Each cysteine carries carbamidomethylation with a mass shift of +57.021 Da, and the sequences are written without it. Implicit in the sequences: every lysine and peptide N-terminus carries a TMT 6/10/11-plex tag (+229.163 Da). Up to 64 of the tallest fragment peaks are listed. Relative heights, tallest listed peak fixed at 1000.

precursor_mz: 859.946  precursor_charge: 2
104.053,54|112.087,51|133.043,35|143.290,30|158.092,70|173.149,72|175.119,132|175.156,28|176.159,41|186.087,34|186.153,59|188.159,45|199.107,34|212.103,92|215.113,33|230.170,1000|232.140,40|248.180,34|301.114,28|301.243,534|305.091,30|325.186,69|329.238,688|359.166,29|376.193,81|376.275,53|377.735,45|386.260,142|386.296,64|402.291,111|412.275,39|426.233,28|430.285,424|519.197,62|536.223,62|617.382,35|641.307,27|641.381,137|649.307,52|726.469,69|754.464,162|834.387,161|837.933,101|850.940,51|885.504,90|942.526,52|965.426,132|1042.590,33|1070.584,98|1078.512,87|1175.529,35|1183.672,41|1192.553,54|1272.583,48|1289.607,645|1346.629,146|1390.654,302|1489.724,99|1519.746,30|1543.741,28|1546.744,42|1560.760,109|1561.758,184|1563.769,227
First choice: VTPNLMGQLCGSGR [confident, 99%]
Calculated monoisotopic mass: 1717.8807 Da; Share of listed intensity explained: 79%; Backbone bonds with an ion: 12 of 13; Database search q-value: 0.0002
Identified fragments:
104.053,54 = M immonium|112.087,51 = R-NH3 immonium|133.043,35 = C(cam) immonium|143.290,30 = ?|158.092,70 = y1-NH3|173.149,72 = ?|175.119,132 = y1|175.156,28 = ?|176.159,41 = ?|186.087,34 = GQ internal|186.153,59 = ?|188.159,45 = ?|199.107,34 = TP internal|212.103,92 = PN internal|215.113,33 = y2-NH3|230.170,1000 = whole tag|232.140,40 = y2|248.180,34 = ?|301.114,28 = ?|301.243,534 = a1|305.091,30 = CGS internal|325.186,69 = PNL internal|329.238,688 = b1|359.166,29 = y4-NH3|376.193,81 = y4|376.275,53 = ?|377.735,45 = ?|386.260,142 = ?|386.296,64 = ?|402.291,111 = a2|412.275,39 = b2-H2O|426.233,28 = TPNL internal|430.285,424 = b2|519.197,62 = y5-NH3|536.223,62 = y5|617.382,35 = ?|641.307,27 = PNLMGQ internal|641.381,137 = b4|649.307,52 = y6|726.469,69 = a5|754.464,162 = b5|834.387,161 = y8|837.933,101 = ?|850.940,51 = precursor-H2O++|885.504,90 = b6|942.526,52 = b7|965.426,132 = y9|1042.590,33 = a8|1070.584,98 = b8|1078.512,87 = y10|1175.529,35 = y11-NH3|1183.672,41 = b9|1192.553,54 = y11|1272.583,48 = y12-NH3|1289.607,645 = y12|1346.629,146 = ?|1390.654,302 = y13|1489.724,99 = ?|1519.746,30 = ?|1543.741,28 = ?|1546.744,42 = ?|1560.760,109 = ?|1561.758,184 = ?|1563.769,227 = ?

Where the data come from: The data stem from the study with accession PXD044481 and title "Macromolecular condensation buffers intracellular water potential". The sample analysed here came from Mus musculus. Recorded for this sample: material: primary lung fibroblasts; tmt channels: control, hypoosmotic, hyperosmotic, low temperature, high temperature (duplicates) mixed in one run. Enzyme: trypsin. The spectra come from Q Exactive, and fragmentation was by HCD.